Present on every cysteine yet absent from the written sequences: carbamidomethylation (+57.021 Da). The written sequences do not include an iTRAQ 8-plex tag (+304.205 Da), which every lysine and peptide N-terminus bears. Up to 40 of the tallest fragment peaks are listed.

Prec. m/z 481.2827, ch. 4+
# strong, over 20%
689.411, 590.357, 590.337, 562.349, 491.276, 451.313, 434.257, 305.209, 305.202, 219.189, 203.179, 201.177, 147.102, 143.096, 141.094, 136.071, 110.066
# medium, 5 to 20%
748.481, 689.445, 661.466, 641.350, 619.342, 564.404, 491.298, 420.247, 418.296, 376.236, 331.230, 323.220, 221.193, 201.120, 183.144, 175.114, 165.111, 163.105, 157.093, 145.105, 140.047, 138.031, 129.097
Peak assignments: y1+ at 451.313, y2+ at 564.404, y3+ at 661.466, y3++ at 331.230, y4+ at 748.481, b1+ at 434.257, b2+ at 491.276, b3+ at 590.337, b4+ at 689.411, a3+ at 562.349
Best match: EGVVIDGEASPLK (firm)
Modified residues: only the fixed ones
Error: +1.8 ppm
Protein: Flavin-containing monooxygenase (Ahy_A06g030746, A0A445CXF2)
Location: 353-365
Protein's organism: Arachis hypogaea
Precursor neutral mass: 1921.102 Da
Order taken from the database: I5-A9

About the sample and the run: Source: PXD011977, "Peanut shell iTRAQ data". Sample source (organism): Arachis hypogaea. Recorded for this sample: run type: fraction series; material: shell; extract: high-pH reversed-phase peptide fraction; itraq channels: mixed treatment conditions. Proteolysis was carried out with trypsin. The instrument used was TripleTOF 5600.